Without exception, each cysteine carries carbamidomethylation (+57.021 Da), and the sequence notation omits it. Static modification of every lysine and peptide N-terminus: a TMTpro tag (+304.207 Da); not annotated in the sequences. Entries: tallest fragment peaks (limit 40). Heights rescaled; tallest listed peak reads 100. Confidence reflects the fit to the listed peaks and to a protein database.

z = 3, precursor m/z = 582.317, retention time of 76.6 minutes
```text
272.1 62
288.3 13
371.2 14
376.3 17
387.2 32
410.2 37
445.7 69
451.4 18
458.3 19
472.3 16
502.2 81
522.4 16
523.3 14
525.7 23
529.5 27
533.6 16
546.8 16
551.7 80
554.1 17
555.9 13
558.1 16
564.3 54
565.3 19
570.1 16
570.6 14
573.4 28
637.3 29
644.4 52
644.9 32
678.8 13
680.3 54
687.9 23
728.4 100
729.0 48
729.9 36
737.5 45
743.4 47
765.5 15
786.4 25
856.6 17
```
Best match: LLYAYCNATVPR
Probability: 90%
Mods: only the fixed ones; Formula: C73[13C]7H126N18[15N]2O21S; Monoisotopic mass: 1743.9303 Da; Bonds covered: 5 of 11; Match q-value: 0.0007; Observed mass: 1743.929 Da
Marked peaks:
```text
272.1 62 (y2+)
288.3 13 (?)
371.2 14 (y3+)
376.3 17 (?)
387.2 32 (?)
410.2 37 (?)
445.7 69 (?)
451.4 18 (?)
458.3 19 (?)
472.3 16 (y4+)
502.2 81 (?)
522.4 16 (?)
523.3 14 (?)
525.7 23 (?)
529.5 27 (?)
533.6 16 (?)
546.8 16 (?)
551.7 80 (?)
554.1 17 (?)
555.9 13 (?)
558.1 16 (?)
564.3 54 (?)
565.3 19 (?)
570.1 16 (?)
570.6 14 (?)
573.4 28 (?)
637.3 29 (b8++)
644.4 52 (?)
644.9 32 (?)
678.8 13 (b9-H2O++)
680.3 54 (?)
687.9 23 (b9++)
728.4 100 (b10-H2O++)
729.0 48 (?)
729.9 36 (?)
737.5 45 (b10++)
743.4 47 (?)
765.5 15 (b4+)
786.4 25 (b11++)
856.6 17 (?)
```

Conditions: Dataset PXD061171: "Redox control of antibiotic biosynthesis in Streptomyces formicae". Species sampled: Streptomyces formicae. Recorded for this sample: material: whole-cell biomass; medium: SFM agar; time: 5 days growth. enzyme=trypsin. Fragmentation was carried out by CID, with Orbitrap Eclipse as the instrument. The fragment scans are low resolution (about ±0.5 m/z).